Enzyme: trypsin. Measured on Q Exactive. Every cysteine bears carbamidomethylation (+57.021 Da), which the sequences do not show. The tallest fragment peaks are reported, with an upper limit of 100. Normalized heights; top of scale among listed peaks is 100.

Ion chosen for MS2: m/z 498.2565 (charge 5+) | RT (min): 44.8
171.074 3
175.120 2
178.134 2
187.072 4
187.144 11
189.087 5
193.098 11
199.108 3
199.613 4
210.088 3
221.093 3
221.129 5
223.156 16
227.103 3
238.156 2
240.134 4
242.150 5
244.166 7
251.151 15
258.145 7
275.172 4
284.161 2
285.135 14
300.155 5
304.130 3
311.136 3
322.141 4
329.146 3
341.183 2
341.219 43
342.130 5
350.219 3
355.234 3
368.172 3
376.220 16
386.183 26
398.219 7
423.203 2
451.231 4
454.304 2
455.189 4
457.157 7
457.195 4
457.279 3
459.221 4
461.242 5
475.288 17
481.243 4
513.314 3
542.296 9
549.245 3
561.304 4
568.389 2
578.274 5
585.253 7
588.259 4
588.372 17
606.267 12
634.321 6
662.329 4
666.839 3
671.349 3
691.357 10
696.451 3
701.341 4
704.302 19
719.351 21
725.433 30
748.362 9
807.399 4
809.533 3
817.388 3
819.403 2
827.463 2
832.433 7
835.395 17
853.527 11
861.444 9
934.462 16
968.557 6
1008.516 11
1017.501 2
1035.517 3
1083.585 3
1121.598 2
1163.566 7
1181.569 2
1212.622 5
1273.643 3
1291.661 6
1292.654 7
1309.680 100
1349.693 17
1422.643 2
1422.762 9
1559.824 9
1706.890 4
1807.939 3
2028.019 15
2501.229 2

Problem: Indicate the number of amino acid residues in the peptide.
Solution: It has 22 residues.

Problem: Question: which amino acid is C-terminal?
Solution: The residue is lysine (K).

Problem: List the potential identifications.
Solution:
#1 GTSTLGYTFHIPEDDKHIVTQK, probability 99%

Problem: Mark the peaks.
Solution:
258.145	y2-NH3
275.172	y2
304.130	internal-GYT-H2O
322.141	internal-GYT
329.146	b4-H2O
342.130	internal-PED
350.219	internal-HIV
368.172	internal-TFH-H2O
376.220	y3
386.183	internal-TFH
398.219	internal-FHI
457.157	internal-PEDD
457.279	y4-H2O
475.288	y4
542.296	y9 2+
549.245	internal-YTFH
585.253	internal-PEDDK
588.372	y5
725.433	y6
853.527	y7
968.557	y8
1083.585	y9
1212.622	y10
1291.661	y11-H2O
1292.654	y11-NH3
1309.680	y11
1422.762	y12
1559.824	y13
1706.890	y14
1807.939	y15
2028.019	y17

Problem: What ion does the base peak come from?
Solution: The m/z 1309.680 peak is y11, meaning the last 11 residues (PEDDKHIVTQK), charge 1+.